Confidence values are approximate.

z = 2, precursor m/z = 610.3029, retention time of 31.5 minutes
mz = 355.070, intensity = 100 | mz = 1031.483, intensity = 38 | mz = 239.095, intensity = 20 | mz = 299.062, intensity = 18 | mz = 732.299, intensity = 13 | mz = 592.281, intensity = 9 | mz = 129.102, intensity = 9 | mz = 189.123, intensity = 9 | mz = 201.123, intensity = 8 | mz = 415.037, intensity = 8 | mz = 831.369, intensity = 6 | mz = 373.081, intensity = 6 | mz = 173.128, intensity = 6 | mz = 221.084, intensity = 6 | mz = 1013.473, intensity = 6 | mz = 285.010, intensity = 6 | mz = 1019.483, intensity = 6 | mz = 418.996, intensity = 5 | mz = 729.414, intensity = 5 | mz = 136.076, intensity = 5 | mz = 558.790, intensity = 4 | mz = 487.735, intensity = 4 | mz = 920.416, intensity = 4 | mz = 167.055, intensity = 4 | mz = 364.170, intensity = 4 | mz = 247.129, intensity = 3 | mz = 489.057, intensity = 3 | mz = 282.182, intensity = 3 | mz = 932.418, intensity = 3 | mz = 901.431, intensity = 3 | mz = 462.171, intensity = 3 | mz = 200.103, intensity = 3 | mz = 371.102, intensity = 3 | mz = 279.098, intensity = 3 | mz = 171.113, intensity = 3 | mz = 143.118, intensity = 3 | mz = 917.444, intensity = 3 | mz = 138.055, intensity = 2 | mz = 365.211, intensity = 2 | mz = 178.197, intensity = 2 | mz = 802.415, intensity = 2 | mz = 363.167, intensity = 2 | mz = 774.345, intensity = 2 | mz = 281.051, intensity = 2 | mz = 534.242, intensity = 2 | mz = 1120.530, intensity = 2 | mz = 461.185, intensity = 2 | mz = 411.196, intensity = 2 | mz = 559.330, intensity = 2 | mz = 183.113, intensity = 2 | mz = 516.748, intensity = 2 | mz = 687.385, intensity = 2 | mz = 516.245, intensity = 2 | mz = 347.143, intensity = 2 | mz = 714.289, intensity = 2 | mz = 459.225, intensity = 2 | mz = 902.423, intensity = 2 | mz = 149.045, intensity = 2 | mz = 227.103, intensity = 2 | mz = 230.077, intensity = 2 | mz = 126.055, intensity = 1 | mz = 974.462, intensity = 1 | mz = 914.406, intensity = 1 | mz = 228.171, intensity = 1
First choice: VTVKMGADDGGLG - 99%
PTMs: none
Chemical formula: C50H86N14O19S
Matched intensity: 27%
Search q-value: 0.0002
Protein match: Plastocyanin (LOC112295042, A9RDX6)
Position in protein: 70-82
Taxon: Physcomitrium patens
Stretches of unproven order: K4-M5, G6-A7, L12-G13
Explained peaks: 1031.48 [b11], 189.12 [y2], 201.12 [b2], 173.13 [a2], 1013.47 [b11-H2O], 1019.48 [y11], 487.74 [b10^2], 920.42 [y10], 282.18 [b3-H2O], 171.11 [y2-H2O], 917.44 [b9], 802.42 [b8], 1120.53 [y12], 559.33 [b5], 183.11 [b2-H2O], 516.75 [b11^2 isotope], 687.39 [b7], 516.25 [b11^2], 459.23 [b9^2], 230.08 [internal DGG], 974.46 [b10]

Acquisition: Species of origin: Physcomitrium patens. Peptidomic mass spectrometry of the moss Physcomitrella patens was used to validate translation of small open reading frames predicted in long non-coding RNAs. Conditions of this sample: material: gametophore; extract: endogenous peptides. Digestion: none; peptides measured without protease treatment. Spectra were acquired by HCD fragmentation; the instrument was Q Exactive HF.